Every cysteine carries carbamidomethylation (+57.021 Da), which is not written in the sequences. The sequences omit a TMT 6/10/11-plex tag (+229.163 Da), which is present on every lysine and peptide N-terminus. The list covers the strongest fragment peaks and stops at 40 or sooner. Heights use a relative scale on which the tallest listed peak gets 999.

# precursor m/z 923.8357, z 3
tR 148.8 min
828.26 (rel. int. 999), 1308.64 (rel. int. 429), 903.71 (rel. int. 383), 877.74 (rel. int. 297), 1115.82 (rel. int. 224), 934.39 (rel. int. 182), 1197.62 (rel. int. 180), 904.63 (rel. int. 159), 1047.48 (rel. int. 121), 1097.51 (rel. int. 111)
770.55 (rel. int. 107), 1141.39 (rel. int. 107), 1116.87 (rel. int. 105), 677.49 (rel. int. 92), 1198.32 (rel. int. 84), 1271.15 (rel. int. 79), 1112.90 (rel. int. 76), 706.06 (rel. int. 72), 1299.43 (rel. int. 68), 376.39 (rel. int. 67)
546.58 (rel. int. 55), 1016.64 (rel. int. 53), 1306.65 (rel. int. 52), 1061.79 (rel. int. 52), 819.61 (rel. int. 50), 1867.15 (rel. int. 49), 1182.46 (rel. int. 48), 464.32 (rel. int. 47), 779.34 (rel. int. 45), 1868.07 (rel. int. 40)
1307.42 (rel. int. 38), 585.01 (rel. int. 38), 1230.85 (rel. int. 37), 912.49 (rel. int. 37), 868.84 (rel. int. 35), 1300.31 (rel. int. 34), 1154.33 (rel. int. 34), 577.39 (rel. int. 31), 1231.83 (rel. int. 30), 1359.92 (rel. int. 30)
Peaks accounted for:
- y(1) +K, 376.39
- y(3) +GI, 546.58
- y(4) +M, 677.49
- y(6) +PE, 903.71
- y(7) +L, 1016.64
- y(8) +V, 1115.82
- y(9) +D, 1230.85
- y(10) +E, 1359.92
- y(16)^2, 1061.79
- y(17)^2 +A, 1097.51
- b(2) +FS, 464.32
- b(3) +I, 577.39
- b(8)^2, 585.01
- b(10)^2 +LE, 706.06
- b(11)^2 +E, 770.55
- b(12)^2 +D, 828.26
- b(13)^2 +V, 877.74
- b(14) +L, 1867.15
- b(14)^2, 934.39
- b(16)^2 +PE, 1047.48
- b(17)^2 +M, 1112.90
- b(18)^2 +G, 1141.39
- y(19)^2 or b(19)^2, 1197.62
- y(6) isotope, 904.63
- y(8) isotope, 1116.87
- y(9) isotope, 1231.83
- b(14) isotope, 1868.07
ID: FSIASNYRLEEDVLPEMGIK (prob. 99%)
Molecular formula: C119[13C]8H203N27[15N]2O37S
Theoretical neutral mass: 2768.4824 Da
Mass error: +1.0 ppm
Intensity explained: 78%
Protein's organism: Mus musculus
Stretches of unproven order: F1-S2, S5-R8, L9-E10, P15-E16

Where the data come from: The sample analysed here came from Mus musculus. Conditions of this sample: strain: Diversity Outbred; material: heart; mixed in run: 10 mice of ages 6, 12 and 18 months, both sexes. For digestion, trypsin was used. MS2 spectra: CID, acquired on Orbitrap Fusion. The fragment scans are low resolution (about ±0.5 m/z).